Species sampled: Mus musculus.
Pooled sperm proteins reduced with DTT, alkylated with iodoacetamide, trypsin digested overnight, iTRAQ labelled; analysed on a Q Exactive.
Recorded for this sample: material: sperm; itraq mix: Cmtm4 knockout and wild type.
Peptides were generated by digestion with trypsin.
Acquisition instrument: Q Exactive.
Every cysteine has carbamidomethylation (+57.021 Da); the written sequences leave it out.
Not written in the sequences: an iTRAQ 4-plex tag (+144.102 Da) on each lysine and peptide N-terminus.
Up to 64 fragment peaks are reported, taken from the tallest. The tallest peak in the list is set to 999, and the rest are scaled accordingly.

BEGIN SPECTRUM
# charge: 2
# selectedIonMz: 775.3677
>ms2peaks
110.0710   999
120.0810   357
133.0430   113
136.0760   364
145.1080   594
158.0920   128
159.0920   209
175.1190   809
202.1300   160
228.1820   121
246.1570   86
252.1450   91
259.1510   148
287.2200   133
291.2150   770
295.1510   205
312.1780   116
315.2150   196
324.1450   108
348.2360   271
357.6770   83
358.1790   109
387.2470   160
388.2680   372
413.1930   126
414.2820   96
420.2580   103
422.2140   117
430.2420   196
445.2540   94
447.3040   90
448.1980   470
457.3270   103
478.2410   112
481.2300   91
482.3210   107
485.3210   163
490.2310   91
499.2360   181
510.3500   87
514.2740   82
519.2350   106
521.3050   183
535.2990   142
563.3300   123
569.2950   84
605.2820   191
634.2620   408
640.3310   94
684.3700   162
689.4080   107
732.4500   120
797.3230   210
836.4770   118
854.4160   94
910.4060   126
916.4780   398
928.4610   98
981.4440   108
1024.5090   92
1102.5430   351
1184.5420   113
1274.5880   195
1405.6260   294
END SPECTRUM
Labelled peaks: 110.07 [imm(H)], 175.12 [y1+], 145.11 [cleaved tag], 448.20 [b3+], 634.26 [b5+], 916.48 [y7+], 136.08 [imm(Y)], 1102.54 [y9+], 797.32 [b6+], 159.09 [imm(W)], 295.15 [y2-NH3+], 1274.59 [y11+], 158.09 [y1-NH3+], 910.41 [b7+], 312.18 [y2+], 981.44 [b8+], 324.15 [int(WH)], 519.24 [b4+], 640.33 [y5+], 481.23 [y3-NH3+], 569.30 [y4+]
Best hit: MGDADYLAAWHR
Chance of being right: 99%
Monoisotopic mass: 1548.7265 Da
Mass error: -3.7 ppm
Matched intensity: 48%
Bonds covered: 9 of 11
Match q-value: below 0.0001
From protein: Protein deacetylase HDAC6 (Hdac6, Q9Z2V5)
Protein positions: 709-720